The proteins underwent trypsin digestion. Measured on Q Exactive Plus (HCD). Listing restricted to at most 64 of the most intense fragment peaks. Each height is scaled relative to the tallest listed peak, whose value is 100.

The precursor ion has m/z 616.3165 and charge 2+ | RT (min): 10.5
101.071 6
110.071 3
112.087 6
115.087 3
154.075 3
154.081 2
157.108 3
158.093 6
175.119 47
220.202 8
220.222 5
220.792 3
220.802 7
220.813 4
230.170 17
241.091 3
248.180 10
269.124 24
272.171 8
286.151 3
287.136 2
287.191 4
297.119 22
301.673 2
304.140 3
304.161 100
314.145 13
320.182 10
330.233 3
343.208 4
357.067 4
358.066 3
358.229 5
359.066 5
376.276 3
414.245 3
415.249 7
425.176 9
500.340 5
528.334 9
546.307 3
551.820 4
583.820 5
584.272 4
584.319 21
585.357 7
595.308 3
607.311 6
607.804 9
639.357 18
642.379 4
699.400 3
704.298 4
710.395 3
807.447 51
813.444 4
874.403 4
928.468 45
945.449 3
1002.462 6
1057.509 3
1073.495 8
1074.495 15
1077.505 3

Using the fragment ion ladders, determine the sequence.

The precursor at m/z 616.3165, charge 2+, has a neutral mass of 1230.618 Da.

y ions in order from the C-terminus, measured from water plus a proton (19.018):
y1 175.119: +156.101 = R
y2 304.161: +129.042 = E
y? 704.298: +400.137 = a gap, left open
y? 874.403: +170.105 = maybe A + V, or G + L/I; order not shown
y? 945.449: +71.046 = A
From the last y ion to the intact peptide (MH+): 286.18 = G with the terminal +229.16

The b ions, taken from the N-terminus, build up from a proton (1.007):
b1 287.191: +286.184 = G with the terminal +229.16
b2 358.229: +71.038 = A
b3 415.249: +57.020 = G
b4 528.334: +113.085 = L/I
b5 585.357: +57.023 = G
b6 642.379: +57.022 = G
b7 699.400: +57.021 = G
b8 813.444: +114.044 = N
b9 928.468: +115.024 = D
b10 1057.509: +129.041 = E
Last b ion to MH+ minus water: 156.11 = R

Peptide match (+229.16)-GAGLGGGNDER; calc. mass 1230.616 Da. Caveat: nothing in these steps tells L from I.

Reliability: secure, 99%
Annotation: {"y1+ +R": 175.119, "y2+ +E": 304.161, "y7+": 704.298, "y9+ +GL": 874.403, "y10+ +A": 945.449, "b1+ +(+229.16)-G": 287.191, "b2+ +A": 358.229, "b3+ +G": 415.249, "b4+ +L": 528.334, "b5+ +G": 585.357, "b6+ +G": 642.379, "b7+ +G": 699.400, "b8+ +N": 813.444, "b9+ +D": 928.468, "b10+ +E": 1057.509, "y1-H2O+": 157.108, "y1-NH3+": 158.093, "y2-H2O+": 286.151, "y2-NH3+": 287.136, "a2+": 330.233, "a4+": 500.340, "prec-H2O++": 607.311, "prec-NH3++": 607.804, "immonium R-NH3": 112.087, "cleaved tag": 230.170}